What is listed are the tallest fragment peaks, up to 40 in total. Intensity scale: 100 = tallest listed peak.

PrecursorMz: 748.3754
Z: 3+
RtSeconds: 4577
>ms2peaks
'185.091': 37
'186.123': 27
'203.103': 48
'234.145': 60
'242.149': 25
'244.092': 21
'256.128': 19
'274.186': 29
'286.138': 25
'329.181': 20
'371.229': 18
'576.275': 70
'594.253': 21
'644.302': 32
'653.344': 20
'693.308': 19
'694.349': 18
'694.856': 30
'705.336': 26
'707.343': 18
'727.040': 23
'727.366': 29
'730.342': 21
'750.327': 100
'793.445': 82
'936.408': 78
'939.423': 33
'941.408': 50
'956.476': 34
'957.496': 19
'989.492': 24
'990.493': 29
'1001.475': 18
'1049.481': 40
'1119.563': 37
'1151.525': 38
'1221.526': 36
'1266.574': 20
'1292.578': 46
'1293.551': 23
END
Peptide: LQM(+15.99)DHQAVK(+57.02)YYPSYIVSK
Assignment confidence: 35%
Measured neutral mass: 2242.104 Da
What each peak is: y2 at 234.145 | b2 at 242.149 | b10^2 at 644.302 | precursor-64^3 at 727.040 | y7 at 793.445 | b8 at 939.423 | y16^2 at 1001.475 | y9 at 1119.563

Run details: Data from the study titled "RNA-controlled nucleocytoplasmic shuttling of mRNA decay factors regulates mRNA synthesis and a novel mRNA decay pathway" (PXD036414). The sample material stems from Saccharomyces cerevisiae. Proteolytic enzyme: trypsin. Measured on Q Exactive (HCD).